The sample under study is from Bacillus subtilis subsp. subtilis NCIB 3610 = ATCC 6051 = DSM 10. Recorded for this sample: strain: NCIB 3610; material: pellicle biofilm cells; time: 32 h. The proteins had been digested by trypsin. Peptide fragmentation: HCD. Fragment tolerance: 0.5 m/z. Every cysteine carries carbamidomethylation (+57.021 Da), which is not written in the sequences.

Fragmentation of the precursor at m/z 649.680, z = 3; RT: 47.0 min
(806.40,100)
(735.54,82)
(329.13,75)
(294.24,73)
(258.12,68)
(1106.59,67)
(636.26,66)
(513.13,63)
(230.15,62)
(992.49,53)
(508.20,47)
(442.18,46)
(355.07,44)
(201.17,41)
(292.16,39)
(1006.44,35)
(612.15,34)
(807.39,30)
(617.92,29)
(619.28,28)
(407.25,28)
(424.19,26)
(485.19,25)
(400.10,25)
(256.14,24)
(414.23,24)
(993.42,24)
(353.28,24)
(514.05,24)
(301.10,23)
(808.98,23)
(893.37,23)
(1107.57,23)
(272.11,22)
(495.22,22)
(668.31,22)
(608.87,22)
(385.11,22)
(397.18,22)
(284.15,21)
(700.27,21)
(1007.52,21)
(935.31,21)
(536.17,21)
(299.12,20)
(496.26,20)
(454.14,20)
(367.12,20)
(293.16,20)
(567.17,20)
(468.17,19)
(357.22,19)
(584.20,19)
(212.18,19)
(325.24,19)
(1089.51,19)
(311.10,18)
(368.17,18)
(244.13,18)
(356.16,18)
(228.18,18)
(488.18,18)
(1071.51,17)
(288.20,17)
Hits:
1. GAEALAVTQNGEAVQTIFK | 0.99
Mods: none
Molecular formula: C85H139N23O29
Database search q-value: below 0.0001
Protein match: Uncharacterized aromatic compound monooxygenase YhjG (yhjG, O07561)
Residues: 122-140
Precursor neutral mass: 1946.018 Da
Residues the ladder does not order: G1-E3, F18-K19
Ions assigned:
(806.40,100) = y7
(735.54,82) = y6
(329.13,75) = b4
(294.24,73) = y2
(258.12,68) = b3
(1106.59,67) = y10
(636.26,66) = y5
(513.13,63) = b6
(230.15,62) = a3
(992.49,53) = y9
(508.20,47) = y4
(442.18,46) = b5
(355.07,44) = ?
(201.17,41) = ?
(292.16,39) = ?
(1006.44,35) = ?
(612.15,34) = b7
(807.39,30) = y7 iso1
(617.92,29) = y11^2
(619.28,28) = y5-NH3
(407.25,28) = y3
(424.19,26) = b5-H2O
(485.19,25) = ?
(400.10,25) = ?
(256.14,24) = ?
(414.23,24) = a5
(993.42,24) = y9 iso1
(353.28,24) = ?
(514.05,24) = b6 iso1
(301.10,23) = ?
(808.98,23) = ?
(893.37,23) = ?
(1107.57,23) = y10 iso1
(272.11,22) = ?
(495.22,22) = b6-H2O
(668.31,22) = y12^2
(608.87,22) = ?
(385.11,22) = ?
(397.18,22) = ?
(284.15,21) = ?
(700.27,21) = ?
(1007.52,21) = ?
(935.31,21) = y8
(536.17,21) = ?
(299.12,20) = ?
(496.26,20) = ?
(454.14,20) = ?
(367.12,20) = ?
(293.16,20) = ?
(567.17,20) = ?
(468.17,19) = y8^2
(357.22,19) = ?
(584.20,19) = ?
(212.18,19) = ?
(325.24,19) = ?
(1089.51,19) = ?
(311.10,18) = b4-H2O
(368.17,18) = ?
(244.13,18) = ?
(356.16,18) = ?
(228.18,18) = ?
(488.18,18) = ?
(1071.51,17) = ?
(288.20,17) = ?